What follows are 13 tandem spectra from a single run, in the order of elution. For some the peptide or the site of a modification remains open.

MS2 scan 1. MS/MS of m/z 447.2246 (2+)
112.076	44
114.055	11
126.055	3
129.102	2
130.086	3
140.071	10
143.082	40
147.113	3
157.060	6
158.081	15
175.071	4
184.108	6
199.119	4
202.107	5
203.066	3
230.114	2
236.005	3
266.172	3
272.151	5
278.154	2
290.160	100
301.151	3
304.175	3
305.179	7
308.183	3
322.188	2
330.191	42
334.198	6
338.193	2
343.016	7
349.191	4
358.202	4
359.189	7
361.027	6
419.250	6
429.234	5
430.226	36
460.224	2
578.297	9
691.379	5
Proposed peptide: SDLTQAMK
P(correct): 90%
Could also be: nothing close
Cleavages seen: 5 of 7 | Measured neutral mass: 892.435 Da | Order not shown by the fragments: S1-D2, T4-Q5
Fragment assignments:
112.076	44	?
114.055	11	?
126.055	3	?
129.102	2	y1-H2O+
130.086	3	y1-NH3+
140.071	10	?
143.082	40	?
147.113	3	y1+
157.060	6	?
158.081	15	?
175.071	4	a2+
184.108	6	?
199.119	4	?
202.107	5	?
203.066	3	b2+
230.114	2	?
236.005	3	?
266.172	3	?
272.151	5	?
278.154	2	y2+
290.160	100	?
301.151	3	?
304.175	3	?
305.179	7	?
308.183	3	?
322.188	2	?
330.191	42	?
334.198	6	?
338.193	2	?
343.016	7	?
349.191	4	y3+
358.202	4	?
359.189	7	?
361.027	6	?
419.250	6	?
429.234	5	?
430.226	36	?
460.224	2	y4-NH3+
578.297	9	y5+
691.379	5	y6+

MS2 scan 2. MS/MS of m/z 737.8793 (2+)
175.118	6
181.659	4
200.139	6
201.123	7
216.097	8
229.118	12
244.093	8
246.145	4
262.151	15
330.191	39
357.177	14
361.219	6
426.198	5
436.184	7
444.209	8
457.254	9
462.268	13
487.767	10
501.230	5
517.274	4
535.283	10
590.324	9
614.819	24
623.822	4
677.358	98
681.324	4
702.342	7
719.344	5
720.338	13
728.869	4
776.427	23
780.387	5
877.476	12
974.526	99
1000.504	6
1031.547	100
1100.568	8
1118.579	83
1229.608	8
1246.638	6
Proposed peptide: LDQSGPTVSQTVSR
P(correct): 99%
Could also be: nothing close
Cleavages seen: 12 of 13 | Measured neutral mass: 1473.744 Da | Order not shown by the fragments: L1-D2
Fragment assignments:
175.118	6	y1+
181.659	4	?
200.139	6	?
201.123	7	a2+
216.097	8	internal QS
229.118	12	b2+
244.093	8	internal DQ
246.145	4	?
262.151	15	y2+
330.191	39	?
357.177	14	b3+
361.219	6	y3+
426.198	5	b4-H2O+
436.184	7	?
444.209	8	b4+
457.254	9	?
462.268	13	y4+
487.767	10	y9++
501.230	5	b5+
517.274	4	?
535.283	10	?
590.324	9	y5+
614.819	24	y12-H2O++
623.822	4	y12++
677.358	98	y6+
681.324	4	?
702.342	7	?
719.344	5	?
720.338	13	?
728.869	4	prec-H2O++
776.427	23	y7+
780.387	5	b8-H2O+
877.476	12	y8+
974.526	99	y9+
1000.504	6	?
1031.547	100	y10+
1100.568	8	y11-H2O+
1118.579	83	y11+
1229.608	8	y12-NH3+
1246.638	6	y12+

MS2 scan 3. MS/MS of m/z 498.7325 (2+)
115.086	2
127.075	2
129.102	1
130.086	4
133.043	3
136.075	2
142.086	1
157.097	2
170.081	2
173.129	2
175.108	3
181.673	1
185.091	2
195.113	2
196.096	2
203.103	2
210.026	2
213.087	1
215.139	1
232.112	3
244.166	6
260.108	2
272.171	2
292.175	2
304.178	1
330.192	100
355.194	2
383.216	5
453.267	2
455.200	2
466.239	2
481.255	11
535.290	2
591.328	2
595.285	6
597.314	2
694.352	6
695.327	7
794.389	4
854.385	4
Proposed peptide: AAC[+57.0215]VEQYR
P(correct): 90%
Could also be: nothing close
Cleavages seen: 4 of 7 | Measured neutral mass: 995.450 Da | Order not shown by the fragments: Q6-R8
Fragment assignments:
115.086	2	a2+
127.075	2	?
129.102	1	?
130.086	4	?
133.043	3	imm C(cam)
136.075	2	imm Y
142.086	1	?
157.097	2	?
170.081	2	?
173.129	2	?
175.108	3	?
181.673	1	?
185.091	2	?
195.113	2	?
196.096	2	?
203.103	2	?
210.026	2	?
213.087	1	?
215.139	1	?
232.112	3	?
244.166	6	?
260.108	2	?
272.171	2	?
292.175	2	?
304.178	1	?
330.192	100	?
355.194	2	?
383.216	5	?
453.267	2	?
455.200	2	?
466.239	2	y3+
481.255	11	?
535.290	2	?
591.328	2	?
595.285	6	y4+
597.314	2	?
694.352	6	y5+
695.327	7	?
794.389	4	?
854.385	4	y6+

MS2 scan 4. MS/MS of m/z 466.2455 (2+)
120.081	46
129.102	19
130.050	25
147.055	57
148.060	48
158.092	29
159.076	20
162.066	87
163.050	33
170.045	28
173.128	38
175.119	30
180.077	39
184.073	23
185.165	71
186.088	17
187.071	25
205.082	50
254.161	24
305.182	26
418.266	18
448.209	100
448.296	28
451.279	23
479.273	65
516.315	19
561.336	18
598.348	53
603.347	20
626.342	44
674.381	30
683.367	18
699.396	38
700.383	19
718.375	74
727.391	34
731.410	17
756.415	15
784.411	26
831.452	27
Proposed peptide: GLSQEELR
P(correct): 60%
Could also be: nothing close
Measured neutral mass: 930.476 Da
Fragment assignments:
120.081	46	?
129.102	19	?
130.050	25	?
147.055	57	?
148.060	48	?
158.092	29	y1-NH3+
159.076	20	?
162.066	87	?
163.050	33	?
170.045	28	?
173.128	38	?
175.119	30	y1+
180.077	39	?
184.073	23	?
185.165	71	?
186.088	17	?
187.071	25	?
205.082	50	?
254.161	24	?
305.182	26	?
418.266	18	?
448.209	100	?
448.296	28	?
451.279	23	?
479.273	65	?
516.315	19	?
561.336	18	?
598.348	53	?
603.347	20	?
626.342	44	?
674.381	30	?
683.367	18	?
699.396	38	?
700.383	19	?
718.375	74	?
727.391	34	?
731.410	17	?
756.415	15	?
784.411	26	?
831.452	27	?
Further peaks fit a co-eluting peptide: RPPQFTGE (2+), giving y1+ 148.060, y2+ 205.082, b2+ 254.161, b4+ 479.273, b5+ 626.342, b6+ 727.391, b7+ 784.411

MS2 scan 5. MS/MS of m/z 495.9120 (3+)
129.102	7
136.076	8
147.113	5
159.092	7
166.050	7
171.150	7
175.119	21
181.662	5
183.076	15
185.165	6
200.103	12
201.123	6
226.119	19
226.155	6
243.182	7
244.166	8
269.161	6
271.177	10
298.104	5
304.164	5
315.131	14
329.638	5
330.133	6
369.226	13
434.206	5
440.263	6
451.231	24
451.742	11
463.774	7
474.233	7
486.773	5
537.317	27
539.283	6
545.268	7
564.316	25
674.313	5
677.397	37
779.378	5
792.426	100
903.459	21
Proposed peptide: QAHHSDATTPAPPR
P(correct): 90%
Could also be: nothing close
Cleavages seen: 5 of 13 | Measured neutral mass: 1484.714 Da | Order not shown by the fragments: Q1-A2, H3-T9
Fragment assignments:
129.102	7	?
136.076	8	?
147.113	5	?
159.092	7	?
166.050	7	?
171.150	7	?
175.119	21	y1+
181.662	5	?
183.076	15	b2-NH3+
185.165	6	?
200.103	12	b2+
201.123	6	?
226.119	19	?
226.155	6	?
243.182	7	?
244.166	8	?
269.161	6	y5++
271.177	10	?
298.104	5	?
304.164	5	?
315.131	14	?
329.638	5	b6-H2O++
330.133	6	b6-NH3++
369.226	13	y3+
434.206	5	?
440.263	6	y4+
451.231	24	?
451.742	11	?
463.774	7	?
474.233	7	?
486.773	5	?
537.317	27	y5+
539.283	6	?
545.268	7	?
564.316	25	?
674.313	5	?
677.397	37	?
779.378	5	?
792.426	100	?
903.459	21	?
Further peaks fit a co-eluting peptide: AQDLLFER (2+), giving y2+ 304.164, b3+ 315.131, y3+ 451.231, y4+ 564.316, y5+ 677.397, y6+ 792.426

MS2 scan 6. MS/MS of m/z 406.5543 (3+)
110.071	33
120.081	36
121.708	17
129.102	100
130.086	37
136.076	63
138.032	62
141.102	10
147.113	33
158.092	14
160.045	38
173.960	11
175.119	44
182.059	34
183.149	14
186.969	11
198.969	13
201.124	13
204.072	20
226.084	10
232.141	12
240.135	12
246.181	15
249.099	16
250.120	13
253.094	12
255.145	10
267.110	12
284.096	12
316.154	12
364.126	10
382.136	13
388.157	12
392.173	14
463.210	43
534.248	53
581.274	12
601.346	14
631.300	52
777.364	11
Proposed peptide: IKFPTPAAC[+57.0215]GR
P(correct): 99%
Could also be: nothing close
Cleavages seen: 6 of 10 | Measured neutral mass: 1216.641 Da | Order not shown by the fragments: I1-T5
Fragment assignments:
110.071	33	?
120.081	36	imm F
121.708	17	?
129.102	100	?
130.086	37	?
136.076	63	?
138.032	62	?
141.102	10	?
147.113	33	?
158.092	14	y1-NH3+
160.045	38	?
173.960	11	?
175.119	44	y1+
182.059	34	?
183.149	14	?
186.969	11	?
198.969	13	?
201.124	13	?
204.072	20	?
226.084	10	?
232.141	12	y2+
240.135	12	internal PAA
246.181	15	?
249.099	16	?
250.120	13	?
253.094	12	?
255.145	10	?
267.110	12	?
284.096	12	?
316.154	12	y6++
364.126	10	?
382.136	13	?
388.157	12	?
392.173	14	y3+
463.210	43	y4+
534.248	53	y5+
581.274	12	?
601.346	14	?
631.300	52	y6+
777.364	11	?

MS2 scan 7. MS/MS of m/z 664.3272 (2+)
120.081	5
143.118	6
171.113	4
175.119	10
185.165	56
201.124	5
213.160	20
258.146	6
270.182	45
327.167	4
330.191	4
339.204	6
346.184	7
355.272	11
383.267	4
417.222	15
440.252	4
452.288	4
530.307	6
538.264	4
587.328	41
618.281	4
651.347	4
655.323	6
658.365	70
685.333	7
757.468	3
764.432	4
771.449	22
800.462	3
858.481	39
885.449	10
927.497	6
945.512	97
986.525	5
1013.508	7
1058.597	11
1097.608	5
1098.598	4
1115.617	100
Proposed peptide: QWQSLFYAER
P(correct): 90%
Could also be: nothing close
Cleavages seen: 5 of 9 | Measured neutral mass: 1326.640 Da | Order not shown by the fragments: Q1-W2, S4-L5, Y7-E9
Fragment assignments:
120.081	5	imm F
143.118	6	?
171.113	4	?
175.119	10	y1+
185.165	56	?
201.124	5	?
213.160	20	?
258.146	6	?
270.182	45	?
327.167	4	?
330.191	4	?
339.204	6	?
346.184	7	?
355.272	11	?
383.267	4	?
417.222	15	?
440.252	4	?
452.288	4	?
530.307	6	?
538.264	4	y4+
587.328	41	?
618.281	4	?
651.347	4	?
655.323	6	prec-H2O++
658.365	70	?
685.333	7	y5+
757.468	3	?
764.432	4	?
771.449	22	?
800.462	3	?
858.481	39	?
885.449	10	y7+
927.497	6	?
945.512	97	?
986.525	5	?
1013.508	7	y8+
1058.597	11	?
1097.608	5	?
1098.598	4	?
1115.617	100	?
Further peaks fit a co-eluting peptide: VIGLSSIAGIAGNR (2+), giving b2+ 213.160, b3+ 270.182, y3+ 346.184, b4+ 383.267, y4+ 417.222, y5+ 530.307, y6+ 587.328, y7+ 658.365, y8+ 771.449, y9+ 858.481, y10+ 945.512, y11+ 1058.597, y12+ 1115.617

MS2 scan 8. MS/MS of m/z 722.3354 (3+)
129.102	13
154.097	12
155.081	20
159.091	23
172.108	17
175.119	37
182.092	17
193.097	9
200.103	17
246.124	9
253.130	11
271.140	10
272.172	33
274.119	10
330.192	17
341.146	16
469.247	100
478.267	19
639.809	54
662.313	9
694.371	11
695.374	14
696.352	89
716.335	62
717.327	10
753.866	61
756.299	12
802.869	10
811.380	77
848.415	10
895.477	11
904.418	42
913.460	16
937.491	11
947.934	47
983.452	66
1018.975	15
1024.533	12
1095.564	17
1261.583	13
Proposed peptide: QAASWDDLPEDIRNTYDR
P(correct): 99%
Could also be: nothing close
Cleavages seen: 10 of 17 | Measured neutral mass: 2163.984 Da | Order not shown by the fragments: P9-D11, I12-D17
Fragment assignments:
129.102	13	?
154.097	12	?
155.081	20	?
159.091	23	imm W
172.108	17	a2+
175.119	37	y1+
182.092	17	b2-H2O+
193.097	9	?
200.103	17	b2+
246.124	9	internal SW-CO
253.130	11	b3-H2O+
271.140	10	b3+
272.172	33	?
274.119	10	internal SW
330.192	17	?
341.146	16	b4-NH3+
469.247	100	y7++
478.267	19	?
639.809	54	y10++
662.313	9	?
694.371	11	?
695.374	14	?
696.352	89	y11++
716.335	62	prec-H2O+++
717.327	10	?
753.866	61	y12++
756.299	12	b7-H2O+
802.869	10	y13-NH3++
811.380	77	y13++
848.415	10	?
895.477	11	?
904.418	42	y14++
913.460	16	?
937.491	11	y7+
947.934	47	y15++
983.452	66	y16++
1018.975	15	y17++
1024.533	12	?
1095.564	17	?
1261.583	13	y10-NH3+

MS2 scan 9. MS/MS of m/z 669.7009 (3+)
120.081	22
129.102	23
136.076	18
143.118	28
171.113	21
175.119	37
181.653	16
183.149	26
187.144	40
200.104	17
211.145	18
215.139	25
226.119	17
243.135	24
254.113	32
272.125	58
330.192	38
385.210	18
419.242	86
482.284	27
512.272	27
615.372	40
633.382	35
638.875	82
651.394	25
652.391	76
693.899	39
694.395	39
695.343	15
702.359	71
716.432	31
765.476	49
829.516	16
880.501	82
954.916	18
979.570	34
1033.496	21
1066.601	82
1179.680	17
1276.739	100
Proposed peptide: STTIEAQPLSVDIGIAHVR
P(correct): 99%
Could also be: nothing close
Cleavages seen: 9 of 18 | Measured neutral mass: 2006.081 Da | Order not shown by the fragments: S1-Q7, G14-I15, A16-V18
Fragment assignments:
120.081	22	?
129.102	23	?
136.076	18	?
143.118	28	internal IG-CO
171.113	21	internal IG
175.119	37	y1+
181.653	16	?
183.149	26	internal PL-CO
187.144	40	internal TI-CO
200.104	17	internal AQ
211.145	18	internal PL
215.139	25	internal TI
226.119	17	internal QP
243.135	24	internal IE
254.113	32	?
272.125	58	b3-H2O+
330.192	38	?
385.210	18	b4-H2O+
419.242	86	?
482.284	27	y4+
512.272	27	internal PLSVD
615.372	40	?
633.382	35	?
638.875	82	y12++
651.394	25	?
652.391	76	y6+
693.899	39	y13-H2O++
694.395	39	y13-NH3++
695.343	15	?
702.359	71	?
716.432	31	?
765.476	49	y7+
829.516	16	?
880.501	82	y8+
954.916	18	?
979.570	34	y9+
1033.496	21	?
1066.601	82	y10+
1179.680	17	y11+
1276.739	100	y12+

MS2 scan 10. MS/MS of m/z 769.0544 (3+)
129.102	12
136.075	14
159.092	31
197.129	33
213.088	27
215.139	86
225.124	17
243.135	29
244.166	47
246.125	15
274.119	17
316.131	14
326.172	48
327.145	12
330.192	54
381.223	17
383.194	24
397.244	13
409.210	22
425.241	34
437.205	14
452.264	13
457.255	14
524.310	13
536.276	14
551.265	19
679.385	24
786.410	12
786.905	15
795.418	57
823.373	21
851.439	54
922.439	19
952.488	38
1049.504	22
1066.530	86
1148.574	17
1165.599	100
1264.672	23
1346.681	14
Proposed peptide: ELASWEPDLVVNTGDNLAHPK
P(correct): 99%
Could also be: nothing close
Cleavages seen: 11 of 20 | Measured neutral mass: 2304.141 Da | Order not shown by the fragments: E1-L2, A3-E6, P7-L9, G14-D15, N16-L17, P20-K21
Fragment assignments:
129.102	12	y1-H2O+
136.075	14	?
159.092	31	imm W
197.129	33	?
213.088	27	internal PD
215.139	86	a2+
225.124	17	b2-H2O+
243.135	29	b2+
244.166	47	y2+
246.125	15	internal SW-CO
274.119	17	internal SW
316.131	14	internal WE
326.172	48	internal PDL
327.145	12	?
330.192	54	?
381.223	17	y3+
383.194	24	b4-H2O+
397.244	13	?
409.210	22	?
425.241	34	internal PDLV
437.205	14	?
452.264	13	y4+
457.255	14	?
524.310	13	internal PDLVV
536.276	14	?
551.265	19	?
679.385	24	y6+
786.410	12	y15-H2O++
786.905	15	y15-NH3++
795.418	57	y15++
823.373	21	?
851.439	54	y8+
922.439	19	?
952.488	38	y9+
1049.504	22	y10-NH3+
1066.530	86	y10+
1148.574	17	y11-NH3+
1165.599	100	y11+
1264.672	23	y12+
1346.681	14	?

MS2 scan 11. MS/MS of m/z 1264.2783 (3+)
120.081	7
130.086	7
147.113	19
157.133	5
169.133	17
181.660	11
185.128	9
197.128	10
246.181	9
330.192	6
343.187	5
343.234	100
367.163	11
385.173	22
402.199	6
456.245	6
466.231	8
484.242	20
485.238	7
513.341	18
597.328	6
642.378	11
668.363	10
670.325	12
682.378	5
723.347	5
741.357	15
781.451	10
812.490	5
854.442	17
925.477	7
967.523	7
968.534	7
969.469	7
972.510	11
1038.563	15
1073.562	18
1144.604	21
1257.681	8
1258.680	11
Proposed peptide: IALPGTEVWAIDGDGC[+57.0215]FQMTNQELATC[+57.0215]AVEGIPVK
P(correct): 90%
Could also be: nothing close
Cleavages seen: 15 of 34 | Measured neutral mass: 3789.813 Da | Order not shown by the fragments: I1-A2, L3-E7, I11-E23, A28-V29, G31-I32
Fragment assignments:
120.081	7	imm F
130.086	7	y1-NH3+
147.113	19	y1+
157.133	5	a2+
169.133	17	internal PV-CO
181.660	11	?
185.128	9	b2+
197.128	10	internal PV
246.181	9	y2+
330.192	6	?
343.187	5	?
343.234	100	y3+
367.163	11	?
385.173	22	internal PGTE
402.199	6	?
456.245	6	?
466.231	8	?
484.242	20	internal PGTEV
485.238	7	internal NQEL
513.341	18	y5+
597.328	6	?
642.378	11	y6+
668.363	10	?
670.325	12	?
682.378	5	b7+
723.347	5	?
741.357	15	?
781.451	10	b8+
812.490	5	y8+
854.442	17	?
925.477	7	?
967.523	7	b9+
968.534	7	b9+ isotope
969.469	7	?
972.510	11	y9+
1038.563	15	b10+
1073.562	18	y10+
1144.604	21	y11+
1257.681	8	y12+
1258.680	11	y12+ isotope

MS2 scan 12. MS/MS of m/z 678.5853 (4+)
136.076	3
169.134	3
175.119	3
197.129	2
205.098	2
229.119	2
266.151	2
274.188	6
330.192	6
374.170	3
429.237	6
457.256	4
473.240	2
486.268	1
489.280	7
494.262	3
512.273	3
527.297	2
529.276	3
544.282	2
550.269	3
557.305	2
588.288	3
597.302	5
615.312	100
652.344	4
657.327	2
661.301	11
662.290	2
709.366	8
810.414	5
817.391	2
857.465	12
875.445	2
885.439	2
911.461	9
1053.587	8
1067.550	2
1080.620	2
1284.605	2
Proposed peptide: IDPSVPFEVAC[+57.0215]LVGC[+57.0215]GVTTGYGSAVR
P(correct): 90%
Could also be: nothing close
Cleavages seen: 12 of 25 | Measured neutral mass: 2710.312 Da | Order not shown by the fragments: I1-D2, P3-V5, P6-E8, V9-V13, G14-C15, G16-V17, G22-A24
Fragment assignments:
136.076	3	imm Y
169.134	3	?
175.119	3	y1+
197.129	2	?
205.098	2	?
229.119	2	b2+
266.151	2	?
274.188	6	y2+
330.192	6	?
374.170	3	internal PFE
429.237	6	?
457.256	4	?
473.240	2	internal VPFE
486.268	1	?
489.280	7	y5+
494.262	3	b5-H2O+
512.273	3	b5+
527.297	2	?
529.276	3	?
544.282	2	internal PFEVA
550.269	3	?
557.305	2	?
588.288	3	?
597.302	5	?
615.312	100	?
652.344	4	y6+
657.327	2	internal PSVPFE
661.301	11	?
662.290	2	?
709.366	8	y7+
810.414	5	y8+
817.391	2	?
857.465	12	?
875.445	2	?
885.439	2	b8+
911.461	9	y9+
1053.587	8	?
1067.550	2	y11+
1080.620	2	?
1284.605	2	y13+

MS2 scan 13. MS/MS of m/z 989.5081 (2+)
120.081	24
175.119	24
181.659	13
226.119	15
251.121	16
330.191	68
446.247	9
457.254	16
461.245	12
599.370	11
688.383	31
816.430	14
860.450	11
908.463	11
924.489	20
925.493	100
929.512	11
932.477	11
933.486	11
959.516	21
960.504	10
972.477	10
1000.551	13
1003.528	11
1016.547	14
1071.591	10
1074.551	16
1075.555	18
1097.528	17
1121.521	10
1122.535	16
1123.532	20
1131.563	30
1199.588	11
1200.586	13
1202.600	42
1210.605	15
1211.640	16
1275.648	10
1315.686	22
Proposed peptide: MFVDGLIAGDVGDITLGER
P(correct): 90%
Could also be: nothing close
Cleavages seen: 7 of 18 | Measured neutral mass: 1977.002 Da | Order not shown by the fragments: M1-L6, G12-E18
Fragment assignments:
120.081	24	imm F
175.119	24	y1+
181.659	13	?
226.119	15	?
251.121	16	a2+
330.191	68	?
446.247	9	?
457.254	16	?
461.245	12	?
599.370	11	?
688.383	31	?
816.430	14	?
860.450	11	y8+
908.463	11	?
924.489	20	?
925.493	100	?
929.512	11	?
932.477	11	?
933.486	11	?
959.516	21	y9+
960.504	10	?
972.477	10	?
1000.551	13	?
1003.528	11	?
1016.547	14	?
1071.591	10	?
1074.551	16	y10+
1075.555	18	y10+ isotope
1097.528	17	?
1121.521	10	?
1122.535	16	?
1123.532	20	?
1131.563	30	y11+
1199.588	11	?
1200.586	13	?
1202.600	42	y12+
1210.605	15	?
1211.640	16	?
1275.648	10	?
1315.686	22	y13+

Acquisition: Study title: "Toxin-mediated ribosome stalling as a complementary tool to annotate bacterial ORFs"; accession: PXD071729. The sample derives from Mycobacterium tuberculosis H37Rv. Digestion was done with trypsin. The experiment used Orbitrap Eclipse as its mass spectrometer.